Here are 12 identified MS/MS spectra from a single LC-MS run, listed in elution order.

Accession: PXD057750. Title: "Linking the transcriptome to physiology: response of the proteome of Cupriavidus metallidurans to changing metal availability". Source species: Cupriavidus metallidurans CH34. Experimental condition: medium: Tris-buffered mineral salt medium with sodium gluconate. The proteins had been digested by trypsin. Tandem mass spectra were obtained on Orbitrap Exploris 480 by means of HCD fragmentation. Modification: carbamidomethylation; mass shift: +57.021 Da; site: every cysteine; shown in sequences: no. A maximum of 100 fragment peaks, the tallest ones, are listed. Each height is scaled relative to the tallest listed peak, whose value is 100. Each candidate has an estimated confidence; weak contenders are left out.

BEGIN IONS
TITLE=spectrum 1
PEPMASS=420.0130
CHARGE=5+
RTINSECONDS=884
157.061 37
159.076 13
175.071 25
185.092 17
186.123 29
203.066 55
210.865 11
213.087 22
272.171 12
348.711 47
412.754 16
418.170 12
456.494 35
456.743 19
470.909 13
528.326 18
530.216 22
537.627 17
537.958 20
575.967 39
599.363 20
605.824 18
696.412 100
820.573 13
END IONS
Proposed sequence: SDAPDTGDKGEAAGKPAGAKPR (90%)
Modified residues: none; Elemental formula: C86H142N28O33; Order not shown by the fragments: S1-D2, A3-P4, T6-G14, G18-K20, P21-R22
Peak identities:
mz,ion
272.171,y2
528.326,y5
599.363,y6
696.412,y7
348.711,y7++
412.754,y8++
537.627,y17+++
575.967,y18+++
203.066,b2
175.071,a2
159.076,TG internal
185.092,PD-CO internal
186.123,KG internal
213.087,PD internal
537.958,y17+++ isotope

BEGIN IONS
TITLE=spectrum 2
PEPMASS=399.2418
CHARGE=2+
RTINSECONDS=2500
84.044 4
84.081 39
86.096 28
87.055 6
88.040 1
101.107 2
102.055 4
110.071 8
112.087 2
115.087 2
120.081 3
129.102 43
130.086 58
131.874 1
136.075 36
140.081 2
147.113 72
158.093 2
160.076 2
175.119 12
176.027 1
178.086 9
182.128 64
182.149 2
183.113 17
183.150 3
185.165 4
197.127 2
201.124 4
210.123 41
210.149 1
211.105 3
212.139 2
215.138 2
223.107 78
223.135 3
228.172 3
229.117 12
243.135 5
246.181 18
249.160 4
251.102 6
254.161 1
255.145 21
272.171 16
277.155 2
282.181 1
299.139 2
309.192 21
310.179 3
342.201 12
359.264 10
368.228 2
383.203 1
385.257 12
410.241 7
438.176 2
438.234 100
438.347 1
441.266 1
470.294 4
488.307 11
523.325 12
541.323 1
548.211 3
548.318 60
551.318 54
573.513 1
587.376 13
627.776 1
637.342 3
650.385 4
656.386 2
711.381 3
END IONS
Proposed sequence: [Gln->pyro-Glu]-QVVELVK (99%)
Modified residues: cyclisation to pyroglutamate on the N-terminus; Elemental formula: C37H64N8O11; Order not shown by the fragments: Q1-V2
Peak identities:
mz,ion
147.113,y1
246.181,y2
359.264,y3
488.307,y4
587.376,y5
211.105,b2
310.179,b3
129.102,y1-H2O
130.086,y1-NH3
228.172,y2-H2O
470.294,y4-H2O
84.044,a1
183.113,a2
282.181,a3
342.201,VEL internal
84.081,K-NH3 immonium
86.096,L/I immonium
101.107,K immonium
102.055,E immonium

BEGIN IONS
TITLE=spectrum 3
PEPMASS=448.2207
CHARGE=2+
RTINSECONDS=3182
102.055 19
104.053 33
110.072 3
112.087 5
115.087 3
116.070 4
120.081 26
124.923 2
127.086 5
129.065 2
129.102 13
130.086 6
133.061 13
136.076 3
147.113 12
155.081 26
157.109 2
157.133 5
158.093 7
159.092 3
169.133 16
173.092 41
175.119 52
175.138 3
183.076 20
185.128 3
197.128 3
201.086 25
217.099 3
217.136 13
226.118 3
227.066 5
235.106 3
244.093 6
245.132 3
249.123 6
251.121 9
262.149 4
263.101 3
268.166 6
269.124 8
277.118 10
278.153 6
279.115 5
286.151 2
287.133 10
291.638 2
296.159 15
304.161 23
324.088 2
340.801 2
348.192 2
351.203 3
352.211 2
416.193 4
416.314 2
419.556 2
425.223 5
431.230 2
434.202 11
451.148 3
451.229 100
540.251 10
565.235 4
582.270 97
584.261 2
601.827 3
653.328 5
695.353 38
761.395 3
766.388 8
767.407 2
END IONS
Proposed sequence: EALMFER (99%)
Modified residues: none; Elemental formula: C39H62N10O12S; Order not shown by the fragments: none
Peak identities:
mz,ion
175.119,y1
304.161,y2
451.229,y3
582.270,y4
291.638,y4++
695.353,y5
766.388,y6
201.086,b2
157.109,y1-H2O
158.093,y1-NH3
286.151,y2-H2O
287.133,y2-NH3
434.202,y3-NH3
183.076,b2-H2O
296.159,b3-H2O
102.055,a1
173.092,a2
157.133,AL-CO internal
185.128,AL internal
217.136,LM-CO internal
245.132,LM internal
249.123,FE-CO internal
251.121,MF-CO internal
277.118,FE internal
279.115,MF internal
104.053,M immonium
112.087,R-NH3 immonium
120.081,F immonium

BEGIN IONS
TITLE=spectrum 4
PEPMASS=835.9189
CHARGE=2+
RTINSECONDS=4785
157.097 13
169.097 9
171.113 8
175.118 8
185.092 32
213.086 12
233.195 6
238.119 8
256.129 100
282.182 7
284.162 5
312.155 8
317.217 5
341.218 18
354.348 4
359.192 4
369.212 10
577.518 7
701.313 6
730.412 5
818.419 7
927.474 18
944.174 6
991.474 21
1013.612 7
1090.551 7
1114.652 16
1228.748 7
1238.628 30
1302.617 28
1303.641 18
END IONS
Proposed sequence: SPALPDVPTM[Oxidation]EEAGLK (90%)
Modified residues: oxidation on M10; Elemental formula: C72H119N17O26S; Order not shown by the fragments: S1-P2, P5-D6, P8-A13, G14-K16
Peak identities:
mz,ion
317.217,y3
991.474,y9
1090.551,y10
1302.617,y12
185.092,b2
256.129,b3
369.212,b4
927.474,y9-CH4SO
1238.628,y12-CH4SO
238.119,b3-H2O
157.097,a2
341.218,a4
169.097,PA internal
171.113,GL internal
213.086,PD internal
282.182,PAL internal
312.155,PDV internal

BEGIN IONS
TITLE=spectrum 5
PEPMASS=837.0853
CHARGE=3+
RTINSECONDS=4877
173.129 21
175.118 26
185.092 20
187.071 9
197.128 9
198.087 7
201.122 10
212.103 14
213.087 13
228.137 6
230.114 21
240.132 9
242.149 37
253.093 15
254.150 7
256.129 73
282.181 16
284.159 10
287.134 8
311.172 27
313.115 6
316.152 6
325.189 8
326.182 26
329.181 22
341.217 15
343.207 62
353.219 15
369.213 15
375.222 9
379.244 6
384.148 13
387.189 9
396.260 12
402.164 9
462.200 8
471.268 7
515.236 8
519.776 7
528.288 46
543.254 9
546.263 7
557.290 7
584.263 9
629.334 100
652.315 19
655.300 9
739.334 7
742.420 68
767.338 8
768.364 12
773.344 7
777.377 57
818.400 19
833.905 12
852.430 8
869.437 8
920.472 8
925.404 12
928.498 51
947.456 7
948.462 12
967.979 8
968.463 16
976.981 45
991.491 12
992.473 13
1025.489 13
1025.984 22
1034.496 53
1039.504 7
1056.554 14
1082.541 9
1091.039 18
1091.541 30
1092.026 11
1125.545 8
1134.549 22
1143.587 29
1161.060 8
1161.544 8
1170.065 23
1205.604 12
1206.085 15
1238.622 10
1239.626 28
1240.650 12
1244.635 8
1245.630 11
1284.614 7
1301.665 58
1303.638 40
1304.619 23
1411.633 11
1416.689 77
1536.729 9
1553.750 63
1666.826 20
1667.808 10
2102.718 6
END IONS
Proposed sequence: VAASLDGGTALHDGTSQWITGQPAR (99%)
Modified residues: none; Elemental formula: C107H169N33O37; Order not shown by the fragments: G8-T9, P23-A24
Peak identities:
mz,ion
175.118,y1
343.207,y3
471.268,y4
528.288,y5
629.334,y6
742.420,y7
928.498,y8
1056.554,y9
1143.587,y10
1244.635,y11
1301.665,y12
1416.689,y13
1553.750,y14
777.377,y14++
1666.826,y15
869.437,y16++
948.462,y18++
976.981,y19++
1034.496,y20++
1091.039,y21++
1134.549,y22++
1170.065,y23++
1205.604,y24++
242.149,b3
329.181,b4
557.290,b6
991.491,b20++
326.182,y3-NH3
519.776,y9-H2O++
1284.614,y12-NH3
1536.729,y14-NH3
768.364,y14-H2O++
967.979,y19-H2O++
968.463,y19-NH3++
1025.489,y20-H2O++
1025.984,y20-NH3++
1125.545,y22-H2O++
1161.060,y23-H2O++
1161.544,y23-NH3++
311.172,b4-H2O
173.129,SL-CO internal
201.122,SL internal
212.103,AAS-H2O internal
230.114,AAS internal
253.093,HD internal
287.134,TGQ internal
316.152,SLD internal
387.189,ASLD internal
1091.541,y21++ isotope
1245.630,y11 isotope

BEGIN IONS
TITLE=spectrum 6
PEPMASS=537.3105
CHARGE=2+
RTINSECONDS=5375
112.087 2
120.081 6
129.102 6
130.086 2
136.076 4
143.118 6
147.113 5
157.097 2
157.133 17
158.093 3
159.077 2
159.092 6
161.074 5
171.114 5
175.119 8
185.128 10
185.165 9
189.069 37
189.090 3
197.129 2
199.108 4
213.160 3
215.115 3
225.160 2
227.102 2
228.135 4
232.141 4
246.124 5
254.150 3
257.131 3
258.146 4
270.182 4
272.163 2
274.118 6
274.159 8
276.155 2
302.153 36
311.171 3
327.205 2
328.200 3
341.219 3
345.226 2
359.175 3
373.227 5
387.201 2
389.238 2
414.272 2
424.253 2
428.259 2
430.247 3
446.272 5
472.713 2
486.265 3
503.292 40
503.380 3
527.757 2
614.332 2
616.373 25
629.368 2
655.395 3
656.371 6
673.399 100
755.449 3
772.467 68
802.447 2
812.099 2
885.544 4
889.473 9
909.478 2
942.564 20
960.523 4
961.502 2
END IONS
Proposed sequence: MGIVGLGTIGR (99%)
Modified residues: none; Elemental formula: C46H84N14O13S; Order not shown by the fragments: none
Peak identities:
mz,ion
175.119,y1
232.141,y2
345.226,y3
446.272,y4
503.292,y5
616.373,y6
673.399,y7
772.467,y8
885.544,y9
942.564,y10
189.069,b2
302.153,b3
158.093,y1-NH3
215.115,y2-NH3
328.200,y3-NH3
428.259,y4-H2O
486.265,y5-NH3
656.371,y7-NH3
161.074,a2
274.159,a3
129.102,VG-CO internal
143.118,GI-CO internal
157.097,VG internal
159.077,GT internal
171.114,GI internal
185.165,IV-CO internal
213.160,IV internal
228.135,GLG internal
270.182,GIV internal
327.205,GIVG internal
112.087,R-NH3 immonium

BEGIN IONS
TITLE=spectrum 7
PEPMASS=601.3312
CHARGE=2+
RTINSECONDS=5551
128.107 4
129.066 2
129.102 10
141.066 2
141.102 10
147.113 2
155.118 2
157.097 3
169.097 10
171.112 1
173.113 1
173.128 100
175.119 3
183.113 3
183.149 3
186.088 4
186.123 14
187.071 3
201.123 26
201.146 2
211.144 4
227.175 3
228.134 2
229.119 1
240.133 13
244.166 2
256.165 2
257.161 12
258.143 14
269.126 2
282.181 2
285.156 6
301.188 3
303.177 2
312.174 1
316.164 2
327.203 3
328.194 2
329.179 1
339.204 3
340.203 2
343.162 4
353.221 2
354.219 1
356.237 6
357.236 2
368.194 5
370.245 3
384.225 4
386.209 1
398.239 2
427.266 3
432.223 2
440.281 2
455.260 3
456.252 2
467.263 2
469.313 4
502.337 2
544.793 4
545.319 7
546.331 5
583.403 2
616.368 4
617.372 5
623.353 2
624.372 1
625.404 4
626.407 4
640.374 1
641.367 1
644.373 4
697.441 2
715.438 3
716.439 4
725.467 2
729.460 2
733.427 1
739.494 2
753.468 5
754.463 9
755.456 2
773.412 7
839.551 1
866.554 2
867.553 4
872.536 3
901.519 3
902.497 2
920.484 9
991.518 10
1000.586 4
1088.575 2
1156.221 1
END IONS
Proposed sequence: LPAFEVLEQR (90%)
Modified residues: none; Elemental formula: C55H88N14O16; Order not shown by the fragments: V6-L7
Peak identities:
mz,ion
175.119,y1
303.177,y2
432.223,y3
644.373,y5
773.412,y6
920.484,y7
991.518,y8
1088.575,y9
544.793,y9++
211.144,b2
282.181,b3
183.149,a2

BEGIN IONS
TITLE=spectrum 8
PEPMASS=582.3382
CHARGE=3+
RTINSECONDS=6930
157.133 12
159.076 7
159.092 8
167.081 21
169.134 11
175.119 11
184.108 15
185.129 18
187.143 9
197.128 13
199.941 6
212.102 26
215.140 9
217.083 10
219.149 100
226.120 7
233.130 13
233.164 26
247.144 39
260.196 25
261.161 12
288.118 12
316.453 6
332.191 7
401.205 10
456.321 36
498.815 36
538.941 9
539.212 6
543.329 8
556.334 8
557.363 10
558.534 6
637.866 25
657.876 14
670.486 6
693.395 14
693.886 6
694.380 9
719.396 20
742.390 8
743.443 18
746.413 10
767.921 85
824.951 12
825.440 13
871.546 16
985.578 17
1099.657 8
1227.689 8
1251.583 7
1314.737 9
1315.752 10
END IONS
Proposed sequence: VFLASEINKWTPVIK (99%)
Modified residues: none; Elemental formula: C84H133N19O21; Order not shown by the fragments: V1-F2, E6-I7, I14-K15
Peak identities:
mz,ion
260.196,y2
456.321,y4
557.363,y5
743.443,y6
871.546,y7
985.578,y8
1227.689,y10
1314.737,y11
657.876,y11++
693.395,y12++
247.144,b2
693.886,b12++
219.149,a2
288.118,ASE internal
401.205,LASE internal
159.092,W immonium

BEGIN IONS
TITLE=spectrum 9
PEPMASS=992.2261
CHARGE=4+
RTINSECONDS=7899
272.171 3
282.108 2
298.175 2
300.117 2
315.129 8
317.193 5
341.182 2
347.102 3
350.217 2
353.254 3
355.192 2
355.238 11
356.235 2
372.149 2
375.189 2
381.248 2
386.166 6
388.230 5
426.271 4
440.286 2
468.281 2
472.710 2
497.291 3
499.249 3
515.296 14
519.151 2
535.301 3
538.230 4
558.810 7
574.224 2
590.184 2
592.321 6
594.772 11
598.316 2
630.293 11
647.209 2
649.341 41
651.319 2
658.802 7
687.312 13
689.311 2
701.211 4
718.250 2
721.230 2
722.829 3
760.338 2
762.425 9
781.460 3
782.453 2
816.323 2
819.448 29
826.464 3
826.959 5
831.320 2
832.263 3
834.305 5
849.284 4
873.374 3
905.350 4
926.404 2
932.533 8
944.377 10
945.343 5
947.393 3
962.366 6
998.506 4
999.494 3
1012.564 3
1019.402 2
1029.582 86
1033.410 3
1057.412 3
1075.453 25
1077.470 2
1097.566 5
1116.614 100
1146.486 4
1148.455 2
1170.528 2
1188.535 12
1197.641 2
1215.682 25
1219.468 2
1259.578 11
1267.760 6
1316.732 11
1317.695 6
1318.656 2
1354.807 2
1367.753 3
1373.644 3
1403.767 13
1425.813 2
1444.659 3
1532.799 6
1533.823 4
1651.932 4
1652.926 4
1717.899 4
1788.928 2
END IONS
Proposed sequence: HLVFPSTSEVYGMCADEEFDPEASPLIYGPINKPR (90%)
Modified residues: only the fixed ones; Elemental formula: C178H265N43O56S2; Order not shown by the fragments: H1-V3, P5-E9, Y11-M13, C14-D20, P21-E22, P25-Y28, G29-K33, P34-R35
Peak identities:
mz,ion
272.171,y2
781.460,y7
1267.760,y11
1354.807,y12
1425.813,y13
1651.932,y15
826.464,y15++
1259.578,y22++
350.217,b3
497.291,b4
998.506,b9
1097.566,b10
826.959,y15++ isotope
1652.926,y15 isotope

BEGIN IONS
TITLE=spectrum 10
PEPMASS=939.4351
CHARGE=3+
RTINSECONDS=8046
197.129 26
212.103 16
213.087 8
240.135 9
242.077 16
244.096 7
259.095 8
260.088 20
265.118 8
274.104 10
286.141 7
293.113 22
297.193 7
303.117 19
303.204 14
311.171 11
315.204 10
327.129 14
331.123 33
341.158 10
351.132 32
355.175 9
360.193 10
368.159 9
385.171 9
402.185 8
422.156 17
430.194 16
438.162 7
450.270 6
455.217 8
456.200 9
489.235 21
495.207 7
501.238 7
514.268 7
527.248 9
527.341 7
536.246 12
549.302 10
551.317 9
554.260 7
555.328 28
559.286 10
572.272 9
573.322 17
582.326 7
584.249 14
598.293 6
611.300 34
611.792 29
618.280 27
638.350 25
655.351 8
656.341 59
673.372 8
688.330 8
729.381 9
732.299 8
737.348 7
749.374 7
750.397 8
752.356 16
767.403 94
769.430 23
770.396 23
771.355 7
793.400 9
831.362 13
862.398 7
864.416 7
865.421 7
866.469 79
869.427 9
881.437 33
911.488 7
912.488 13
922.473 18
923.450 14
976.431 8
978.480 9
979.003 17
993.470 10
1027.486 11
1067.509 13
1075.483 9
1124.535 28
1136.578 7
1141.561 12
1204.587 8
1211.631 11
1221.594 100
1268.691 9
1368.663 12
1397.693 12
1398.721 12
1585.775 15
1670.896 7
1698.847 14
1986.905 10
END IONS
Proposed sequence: GSDAVAACVPVYEEFPGWNESTFGVK (99%)
Modified residues: only the fixed ones; Elemental formula: C127H182N30O41S; Order not shown by the fragments: G1-D3, P10-V11, Y12-E14, G24-K26
Peak identities:
mz,ion
303.204,y3
450.270,y4
551.317,y5
638.350,y6
767.403,y7
881.437,y8
1067.509,y9
1124.535,y10
1221.594,y11
611.300,y11++
1368.663,y12
993.470,y17++
260.088,b3
331.123,b4
430.194,b5
501.238,b6
572.272,b7
732.299,b8
831.362,b9
1027.486,b11
311.171,y6-NH3++
749.374,y7-H2O
864.416,y8-NH3
1204.587,y11-NH3
242.077,b3-H2O
554.260,b7-H2O
274.104,SDA internal
286.141,DAV internal
341.158,PGW internal
360.193,PVY internal
422.156,YEE internal
489.235,PVYE internal
584.249,PGWNE internal
618.280,PVYEE internal
865.421,y8-NH3 isotope

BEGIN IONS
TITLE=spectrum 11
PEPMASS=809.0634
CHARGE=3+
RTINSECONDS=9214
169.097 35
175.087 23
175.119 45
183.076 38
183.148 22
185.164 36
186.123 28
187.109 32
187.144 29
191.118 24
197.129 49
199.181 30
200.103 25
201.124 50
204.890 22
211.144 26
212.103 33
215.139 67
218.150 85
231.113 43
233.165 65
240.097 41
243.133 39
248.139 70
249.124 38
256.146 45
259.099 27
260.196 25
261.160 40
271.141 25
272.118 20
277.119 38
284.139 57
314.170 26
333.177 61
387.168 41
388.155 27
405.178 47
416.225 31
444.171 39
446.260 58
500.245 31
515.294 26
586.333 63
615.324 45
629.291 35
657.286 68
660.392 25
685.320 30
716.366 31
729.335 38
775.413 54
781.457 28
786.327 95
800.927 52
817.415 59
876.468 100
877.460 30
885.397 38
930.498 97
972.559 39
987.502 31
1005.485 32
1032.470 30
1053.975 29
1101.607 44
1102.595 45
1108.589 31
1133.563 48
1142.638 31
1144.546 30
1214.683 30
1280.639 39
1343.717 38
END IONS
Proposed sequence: FLPWCGGVEVFEQTDTLLDAK (90%)
Modified residues: only the fixed ones; Elemental formula: C111H165N25O34S; Order not shown by the fragments: F1-L2, P3-V10, E12-Q13, T16-L17, A20-K21
Peak identities:
mz,ion
218.150,y2
333.177,y3
446.260,y4
660.392,y6
775.413,y7
876.468,y8
1133.563,y10
1280.639,y11
261.160,b2
201.124,y2-NH3
987.502,y9-NH3
233.165,a2
387.168,FEQ-H2O internal
405.178,FEQ internal
444.171,PWC internal

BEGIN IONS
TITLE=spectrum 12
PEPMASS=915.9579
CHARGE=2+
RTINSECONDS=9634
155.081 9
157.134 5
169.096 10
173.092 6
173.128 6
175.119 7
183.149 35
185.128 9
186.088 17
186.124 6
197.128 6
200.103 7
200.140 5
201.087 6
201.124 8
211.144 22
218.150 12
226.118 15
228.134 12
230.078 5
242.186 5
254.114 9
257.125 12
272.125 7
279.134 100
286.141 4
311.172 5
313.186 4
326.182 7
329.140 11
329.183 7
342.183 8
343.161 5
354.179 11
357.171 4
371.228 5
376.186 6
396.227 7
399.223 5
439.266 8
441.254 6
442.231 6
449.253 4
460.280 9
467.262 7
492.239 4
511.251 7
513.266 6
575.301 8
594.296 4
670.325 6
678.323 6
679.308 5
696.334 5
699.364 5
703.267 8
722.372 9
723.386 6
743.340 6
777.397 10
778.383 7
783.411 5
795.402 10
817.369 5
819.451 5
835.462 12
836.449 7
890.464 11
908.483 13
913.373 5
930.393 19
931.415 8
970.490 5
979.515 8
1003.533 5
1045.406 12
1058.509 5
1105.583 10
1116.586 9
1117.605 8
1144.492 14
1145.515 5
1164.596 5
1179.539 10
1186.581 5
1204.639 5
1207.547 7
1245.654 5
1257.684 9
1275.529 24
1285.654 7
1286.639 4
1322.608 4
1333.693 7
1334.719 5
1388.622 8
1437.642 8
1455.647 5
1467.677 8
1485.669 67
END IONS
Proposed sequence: GIGEQDDLLAVIDWMR (90%)
Modified residues: none; Elemental formula: C80H127N21O26S; Order not shown by the fragments: G1-G3, Q5-L8, A10-D13, W14-M15
Peak identities:
mz,ion
175.119,y1
492.239,y3
890.464,y7
1003.533,y8
228.134,b3
357.171,b4
200.140,a3
329.183,a4
Probable co-eluting peptide: LKEIYATVQAQLAEAGVEADKVEVGNVLFDLEAK, 4+, precursor 915.99. Ions: y2 218.150, b2 242.186, b3 371.228, y5 575.301, y6 722.372, y7 835.462, y10 1105.583, y12 1333.693